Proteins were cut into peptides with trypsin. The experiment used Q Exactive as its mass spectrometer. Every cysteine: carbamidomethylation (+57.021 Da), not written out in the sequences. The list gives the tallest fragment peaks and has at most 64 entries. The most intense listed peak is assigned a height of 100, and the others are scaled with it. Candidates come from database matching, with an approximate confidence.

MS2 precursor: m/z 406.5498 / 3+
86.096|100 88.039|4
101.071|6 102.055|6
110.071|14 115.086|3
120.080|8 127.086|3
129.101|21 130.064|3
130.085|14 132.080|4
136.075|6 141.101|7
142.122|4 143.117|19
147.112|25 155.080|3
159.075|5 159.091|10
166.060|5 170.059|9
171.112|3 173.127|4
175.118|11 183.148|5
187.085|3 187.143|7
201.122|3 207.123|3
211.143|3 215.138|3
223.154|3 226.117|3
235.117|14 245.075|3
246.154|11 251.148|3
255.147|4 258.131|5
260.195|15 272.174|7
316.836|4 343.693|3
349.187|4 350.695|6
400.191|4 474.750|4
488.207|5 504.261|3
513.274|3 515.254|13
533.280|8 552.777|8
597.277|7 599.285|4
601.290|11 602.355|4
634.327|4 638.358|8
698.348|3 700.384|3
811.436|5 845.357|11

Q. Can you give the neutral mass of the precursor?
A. Multiplying (m/z − 1.00728) by 3 gives a neutral mass of 1216.628 Da.

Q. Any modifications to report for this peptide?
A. None to report.

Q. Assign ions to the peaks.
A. imm(L/I) = 86.096, y1 = 147.112, y1-H2O = 129.101, y2 = 260.195, y1-NH3 = 130.085, b5 = 601.290, y9^2+ = 552.777, a2 = 187.143, imm(E) = 102.055, TRDD internal = 488.207, imm(D) = 88.039, b2 = 215.138, y4 = 504.261

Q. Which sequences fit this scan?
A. LTRDDIEDLK
Estimated probability: 99%
Alternative assignments: none

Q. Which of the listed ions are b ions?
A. b2 and b5.

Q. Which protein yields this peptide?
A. tRNA (adenine(58)-N(1))-methyltransferase non-catalytic subunit TRM6 (TRMT6, A0A671U5F9), residues 99 to 108.

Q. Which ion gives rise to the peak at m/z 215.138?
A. The ion b2 gives the peak at m/z 215.138; it corresponds to the first 2 residues (LT), charge 1+.

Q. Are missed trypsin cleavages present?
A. 1 missed: after R3.